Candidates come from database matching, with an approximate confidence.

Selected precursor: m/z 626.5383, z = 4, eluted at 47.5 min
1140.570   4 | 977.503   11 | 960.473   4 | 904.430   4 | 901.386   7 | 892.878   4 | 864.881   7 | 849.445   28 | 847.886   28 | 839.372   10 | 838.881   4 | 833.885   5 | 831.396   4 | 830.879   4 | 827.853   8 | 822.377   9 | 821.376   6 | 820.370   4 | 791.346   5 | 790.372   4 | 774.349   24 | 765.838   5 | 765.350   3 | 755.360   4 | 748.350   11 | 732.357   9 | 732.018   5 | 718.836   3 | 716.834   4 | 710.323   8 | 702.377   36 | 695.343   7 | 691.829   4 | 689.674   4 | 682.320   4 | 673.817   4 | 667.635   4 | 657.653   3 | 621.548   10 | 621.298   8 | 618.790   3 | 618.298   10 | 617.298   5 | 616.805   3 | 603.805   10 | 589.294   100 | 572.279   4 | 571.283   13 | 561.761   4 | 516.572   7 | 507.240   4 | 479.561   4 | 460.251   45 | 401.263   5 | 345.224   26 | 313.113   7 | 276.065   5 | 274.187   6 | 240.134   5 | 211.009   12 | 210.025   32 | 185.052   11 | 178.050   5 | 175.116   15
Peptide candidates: not identified
Observed mass: 2502.124 Da

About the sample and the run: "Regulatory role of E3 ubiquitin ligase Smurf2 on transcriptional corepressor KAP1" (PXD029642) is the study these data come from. Sample: Homo sapiens. The sample: strain: HEK293T; material: cells; genotype: FLAG-KAP1 overexpression. Proteins were subjected to digestion with trypsin. Spectra were recorded on Q Exactive using HCD fragmentation.